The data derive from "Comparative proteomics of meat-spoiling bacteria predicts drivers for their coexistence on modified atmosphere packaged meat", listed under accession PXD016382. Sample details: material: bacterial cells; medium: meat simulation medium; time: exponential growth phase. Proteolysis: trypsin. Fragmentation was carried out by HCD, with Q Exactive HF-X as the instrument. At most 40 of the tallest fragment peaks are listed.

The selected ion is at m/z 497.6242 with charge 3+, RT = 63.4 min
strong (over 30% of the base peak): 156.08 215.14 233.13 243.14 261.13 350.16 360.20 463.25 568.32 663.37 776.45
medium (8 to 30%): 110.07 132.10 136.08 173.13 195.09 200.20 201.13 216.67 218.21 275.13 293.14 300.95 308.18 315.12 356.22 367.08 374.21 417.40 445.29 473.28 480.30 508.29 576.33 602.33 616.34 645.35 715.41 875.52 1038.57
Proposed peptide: IEIPYVLSILGHH
Certainty: 99%
Explained intensity: 85%
Observed mass: 1489.851 Da
Specificity: one end was not made by the enzyme
Peaks accounted for:
  156.08 y(1)
  293.14 y(2)
  350.16 y(3)
  463.25 y(4)
  576.33 y(5)
  663.37 y(6)
  776.45 y(7)
  875.52 y(8)
  568.32 y(10)++
  243.14 b(2)
  356.22 b(3)
  616.34 b(5)
  715.41 b(6)
  275.13 y(2)-H2O
  645.35 y(6)-H2O
  215.14 a(2)
  173.13 int(LS-CO)
  195.09 int(GH)
  201.13 int(LS)
  233.13 int(PY-CO)
  261.13 int(PY)
  308.18 int(LGH)
  360.20 int(PYV)
  374.21 int(IPY)
  473.28 int(IPYV)
  110.07 immonium H
  136.08 immonium Y